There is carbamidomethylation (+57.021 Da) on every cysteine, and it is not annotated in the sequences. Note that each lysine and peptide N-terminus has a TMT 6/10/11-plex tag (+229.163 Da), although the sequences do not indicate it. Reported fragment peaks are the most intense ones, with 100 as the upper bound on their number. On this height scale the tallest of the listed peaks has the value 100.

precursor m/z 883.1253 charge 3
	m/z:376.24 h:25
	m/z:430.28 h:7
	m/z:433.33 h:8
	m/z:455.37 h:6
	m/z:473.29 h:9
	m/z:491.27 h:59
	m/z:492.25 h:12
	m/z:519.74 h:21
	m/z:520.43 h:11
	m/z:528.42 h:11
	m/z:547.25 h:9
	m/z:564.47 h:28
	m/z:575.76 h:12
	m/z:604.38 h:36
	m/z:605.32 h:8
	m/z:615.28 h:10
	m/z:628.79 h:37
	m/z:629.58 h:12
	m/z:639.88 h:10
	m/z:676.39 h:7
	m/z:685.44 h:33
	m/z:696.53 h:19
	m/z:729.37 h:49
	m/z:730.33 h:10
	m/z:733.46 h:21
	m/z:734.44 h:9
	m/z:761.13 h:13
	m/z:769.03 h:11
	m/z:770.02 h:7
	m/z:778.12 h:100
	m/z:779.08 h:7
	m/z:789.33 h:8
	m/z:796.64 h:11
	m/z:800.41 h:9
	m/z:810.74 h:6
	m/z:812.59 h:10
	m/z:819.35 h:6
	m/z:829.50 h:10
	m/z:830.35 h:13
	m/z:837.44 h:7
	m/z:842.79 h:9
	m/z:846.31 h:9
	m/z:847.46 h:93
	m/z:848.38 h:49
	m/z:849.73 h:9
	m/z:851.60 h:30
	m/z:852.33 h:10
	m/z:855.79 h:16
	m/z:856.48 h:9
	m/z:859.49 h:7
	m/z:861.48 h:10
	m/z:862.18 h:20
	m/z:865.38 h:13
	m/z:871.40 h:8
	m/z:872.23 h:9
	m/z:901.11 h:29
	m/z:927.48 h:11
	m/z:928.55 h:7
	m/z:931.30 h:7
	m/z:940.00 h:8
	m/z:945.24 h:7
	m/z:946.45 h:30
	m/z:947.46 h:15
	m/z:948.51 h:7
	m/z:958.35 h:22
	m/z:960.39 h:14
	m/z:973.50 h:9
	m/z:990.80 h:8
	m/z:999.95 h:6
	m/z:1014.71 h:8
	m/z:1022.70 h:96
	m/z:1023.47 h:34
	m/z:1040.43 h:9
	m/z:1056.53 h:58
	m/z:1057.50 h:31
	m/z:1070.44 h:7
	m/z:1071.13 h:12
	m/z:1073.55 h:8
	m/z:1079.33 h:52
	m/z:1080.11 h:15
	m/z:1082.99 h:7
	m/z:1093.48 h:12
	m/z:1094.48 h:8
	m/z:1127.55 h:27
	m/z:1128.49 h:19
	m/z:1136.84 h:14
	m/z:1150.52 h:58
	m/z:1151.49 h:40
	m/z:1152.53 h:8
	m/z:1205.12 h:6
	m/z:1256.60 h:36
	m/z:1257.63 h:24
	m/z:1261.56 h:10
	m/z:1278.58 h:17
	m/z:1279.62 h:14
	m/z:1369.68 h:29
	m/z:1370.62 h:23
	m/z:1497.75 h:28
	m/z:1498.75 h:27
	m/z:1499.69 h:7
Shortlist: {"SLGQNPTEAELQGM(ox)VNEIDK": "secure, 99%"}
PTMs: oxidation on M14
Error: -1.3 ppm
Explained intensity: 73%
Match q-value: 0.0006
Protein match: Calmodulin-like protein 3 (Calml3, Q9D6P8)
Protein positions: 39-58
Protein's organism: Mus musculus
Precursor neutral mass: 2646.354 Da
Peak labels:
376.24: y1
491.27: y2
604.38: y3
733.46: y4
847.46: y5
946.45: y6
1093.48: y7
547.25: y7^2
1150.52: y8
575.76: y8^2
1278.58: y9
639.88: y9^2
696.53: y10^2
761.13: y11^2
796.64: y12^2
430.28: b2
615.28: b4
729.37: b5
927.48: b7
1056.53: b8
1127.55: b9
1256.60: b10
628.79: b10^2
1369.68: b11
685.44: b11^2
1497.75: b12
778.12: b13^2
851.60: b14^2
901.11: b15^2
1022.70: b17^2
1079.33: b18^2
1136.84: b19^2
473.29: y2-H2O
1261.56: y9-NH3
676.39: b11-H2O^2
769.03: b13-H2O^2
492.25: y2 iso1
605.32: y3 iso1
730.33: b5 iso1
734.44: y4 iso1
848.38: y5 iso1
947.46: y6 iso1
1057.50: b8 iso1
1094.48: y7 iso1
1128.49: b9 iso1
1151.49: y8 iso1
1257.63: b10 iso1
1279.62: y9 iso1
1370.62: b11 iso1
1498.75: b12 iso1

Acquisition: The sample under study is from Mus musculus. Protease used: trypsin. Acquisition details: instrument Orbitrap Fusion Lumos, fragmentation CID. The fragment scans are low resolution (about ±0.5 m/z).